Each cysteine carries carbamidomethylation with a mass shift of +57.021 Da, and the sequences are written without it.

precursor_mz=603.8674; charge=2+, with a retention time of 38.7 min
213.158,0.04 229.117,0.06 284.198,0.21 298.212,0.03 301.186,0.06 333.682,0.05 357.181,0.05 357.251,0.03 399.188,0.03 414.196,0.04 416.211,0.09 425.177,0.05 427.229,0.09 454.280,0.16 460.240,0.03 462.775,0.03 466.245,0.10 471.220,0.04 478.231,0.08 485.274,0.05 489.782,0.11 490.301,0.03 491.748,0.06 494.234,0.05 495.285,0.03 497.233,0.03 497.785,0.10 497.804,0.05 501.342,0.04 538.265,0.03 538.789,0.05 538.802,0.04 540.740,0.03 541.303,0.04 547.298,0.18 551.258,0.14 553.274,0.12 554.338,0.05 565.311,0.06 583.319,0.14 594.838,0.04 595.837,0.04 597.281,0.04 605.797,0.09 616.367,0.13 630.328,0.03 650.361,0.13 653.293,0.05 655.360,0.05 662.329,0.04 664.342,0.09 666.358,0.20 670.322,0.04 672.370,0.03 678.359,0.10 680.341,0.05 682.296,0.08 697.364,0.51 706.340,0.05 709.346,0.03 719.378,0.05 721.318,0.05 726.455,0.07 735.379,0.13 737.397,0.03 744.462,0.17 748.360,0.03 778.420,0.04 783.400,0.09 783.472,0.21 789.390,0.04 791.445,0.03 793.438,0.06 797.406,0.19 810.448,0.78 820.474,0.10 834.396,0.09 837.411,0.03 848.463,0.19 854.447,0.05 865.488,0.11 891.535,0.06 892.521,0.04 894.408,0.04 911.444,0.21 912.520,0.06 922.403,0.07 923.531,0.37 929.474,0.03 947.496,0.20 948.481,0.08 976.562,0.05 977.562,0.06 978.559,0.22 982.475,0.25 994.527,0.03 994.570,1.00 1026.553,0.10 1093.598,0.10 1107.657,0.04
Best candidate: VIAILNEHGIK [secure]
PTMs: none | Formula: C55H95N15O15 | Calculated monoisotopic mass: 1205.7132 Da | Precursor error: +5.8 ppm | Matched intensity: 37% | Bond coverage: 7 of 10 | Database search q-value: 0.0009 | Neutral mass: 1205.720 Da | Residues the ladder does not order: H8-K11
Explained peaks: [(213.158, "b2+"), (284.198, "b3+"), (298.212, "int IAI"), (454.280, "y4+"), (494.234, "int LNEH"), (497.785, "y9++"), (554.338, "y10++"), (565.311, "y5-H2O+"), (583.319, "y5+"), (680.341, "y6-NH3+"), (697.364, "y6+"), (810.448, "y7+"), (923.531, "y8+"), (976.562, "y9-H2O+"), (977.562, "y9-H2O+ 13C"), (994.570, "y9+"), (1107.657, "y10+")]

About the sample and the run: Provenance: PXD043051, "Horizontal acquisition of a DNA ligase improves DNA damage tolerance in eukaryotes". Species: Adineta vaga. Sample conditions: material: whole animal soluble protein extract. The protease used was trypsin. Measurements were performed with timsTOF Pro as the instrument.